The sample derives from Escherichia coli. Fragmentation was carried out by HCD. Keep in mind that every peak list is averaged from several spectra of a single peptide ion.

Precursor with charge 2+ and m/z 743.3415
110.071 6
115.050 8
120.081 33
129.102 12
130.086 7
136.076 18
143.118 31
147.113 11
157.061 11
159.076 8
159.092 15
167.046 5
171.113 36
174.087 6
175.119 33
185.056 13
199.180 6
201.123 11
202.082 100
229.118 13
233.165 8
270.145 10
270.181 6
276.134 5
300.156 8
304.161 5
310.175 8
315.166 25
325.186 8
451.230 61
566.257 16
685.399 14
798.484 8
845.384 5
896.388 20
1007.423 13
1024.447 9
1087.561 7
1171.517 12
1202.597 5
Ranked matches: {"SNLFQGSWN(+0.98)FER": "high"}
Modifications: deamidation on N9 | Formula: C67H92N18O21 | Backbone bonds with an ion: 8 of 11 | Source protein: PTS system mannose-specific EIID component (manZ, P69805) | Species: Escherichia coli | Order taken from the database: S1-N2, G6-W8
Fragment annotation:
mz,ion
120.081,immonium F
159.092,immonium W
174.087,a2
175.119,y1
185.056,b2-NH3
202.082,b2
276.134,int. FQ
304.161,y2
315.166,b3
451.230,y3
566.257,y4
896.388,y7
1007.423,y8-NH3
1024.447,y8
1171.517,y9